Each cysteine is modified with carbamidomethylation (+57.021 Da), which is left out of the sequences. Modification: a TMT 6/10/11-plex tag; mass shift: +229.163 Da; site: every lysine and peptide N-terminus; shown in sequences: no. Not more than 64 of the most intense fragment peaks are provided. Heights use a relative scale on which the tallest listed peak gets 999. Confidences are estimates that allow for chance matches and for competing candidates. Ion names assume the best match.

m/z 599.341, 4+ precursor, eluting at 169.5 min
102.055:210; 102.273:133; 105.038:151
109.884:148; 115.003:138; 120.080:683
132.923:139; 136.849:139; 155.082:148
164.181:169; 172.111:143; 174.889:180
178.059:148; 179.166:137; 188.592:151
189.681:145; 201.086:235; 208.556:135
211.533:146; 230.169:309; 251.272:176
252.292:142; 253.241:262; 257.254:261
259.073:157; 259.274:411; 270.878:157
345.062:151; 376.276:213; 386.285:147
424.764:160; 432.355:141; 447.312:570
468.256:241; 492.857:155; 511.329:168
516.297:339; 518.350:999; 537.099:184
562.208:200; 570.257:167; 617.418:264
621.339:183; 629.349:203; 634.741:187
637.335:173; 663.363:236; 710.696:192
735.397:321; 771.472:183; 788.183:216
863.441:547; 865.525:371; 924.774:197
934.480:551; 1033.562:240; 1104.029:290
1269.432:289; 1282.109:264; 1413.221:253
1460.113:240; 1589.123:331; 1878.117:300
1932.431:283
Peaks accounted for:
- 518.350: y3+
- 120.080: immonium F
- 447.312: y2+
- 934.480: b7+
- 863.441: b6+
- 865.525: y6+
- 516.297: b3+
- 230.169: tag ion
- 617.418: y4+
- 1033.562: b8+
- 663.363: b4+
- 376.276: y1+
- 102.055: immonium E
Match: GQTFAEAVTQPGITFVAAK
Confidence in the match: 0.99
Other possibilities: n/a
Mods: only the fixed ones
Precursor neutral mass: 2393.335 Da

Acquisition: The origin of the sample is Mytilus galloprovincialis. Recorded for this sample: run type: fraction series; material: gills; mixed conditions: control, solvent control (acetone) and TDCPP 10 µg/L at 7 and 28 days; extract: high pH reversed-phase peptide fraction; fraction: fraction 7. The peptides result from digestion with trypsin. The spectra were recorded on LTQ Orbitrap Elite.